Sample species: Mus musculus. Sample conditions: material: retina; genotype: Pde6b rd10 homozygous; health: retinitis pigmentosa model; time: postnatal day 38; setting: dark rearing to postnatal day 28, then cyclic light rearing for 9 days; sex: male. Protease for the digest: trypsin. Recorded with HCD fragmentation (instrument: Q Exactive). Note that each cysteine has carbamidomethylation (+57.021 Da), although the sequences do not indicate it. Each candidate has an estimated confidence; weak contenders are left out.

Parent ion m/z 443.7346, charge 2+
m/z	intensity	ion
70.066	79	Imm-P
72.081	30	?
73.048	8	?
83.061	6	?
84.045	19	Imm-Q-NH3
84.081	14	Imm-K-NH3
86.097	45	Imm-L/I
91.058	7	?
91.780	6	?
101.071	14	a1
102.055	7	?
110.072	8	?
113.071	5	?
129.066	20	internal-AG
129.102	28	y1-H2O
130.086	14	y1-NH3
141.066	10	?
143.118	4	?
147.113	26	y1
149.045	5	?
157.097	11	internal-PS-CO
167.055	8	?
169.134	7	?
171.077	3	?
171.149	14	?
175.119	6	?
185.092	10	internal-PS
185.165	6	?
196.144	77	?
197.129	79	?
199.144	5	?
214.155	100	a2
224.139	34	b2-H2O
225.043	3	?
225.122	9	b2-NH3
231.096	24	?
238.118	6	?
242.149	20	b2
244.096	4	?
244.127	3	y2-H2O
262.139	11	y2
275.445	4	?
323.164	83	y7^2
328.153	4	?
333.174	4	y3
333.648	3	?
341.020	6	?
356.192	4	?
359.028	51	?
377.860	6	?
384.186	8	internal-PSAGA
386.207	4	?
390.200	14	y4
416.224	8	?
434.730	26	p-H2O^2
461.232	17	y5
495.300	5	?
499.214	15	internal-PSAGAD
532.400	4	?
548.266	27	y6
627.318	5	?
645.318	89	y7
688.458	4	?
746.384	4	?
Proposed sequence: QLPSAGADK
Estimated confidence: confident
Modifications: none | Molecular formula: C37H63N11O14 | Theoretical neutral mass: 885.4556 Da | Mass error: -1.1 ppm | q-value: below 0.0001 | Protein: Alpha-endosulfine (Ensa, P60840) | Protein's organism: Mus musculus | Neutral mass: 885.455 Da | Residues the ladder does not order: Q1-L2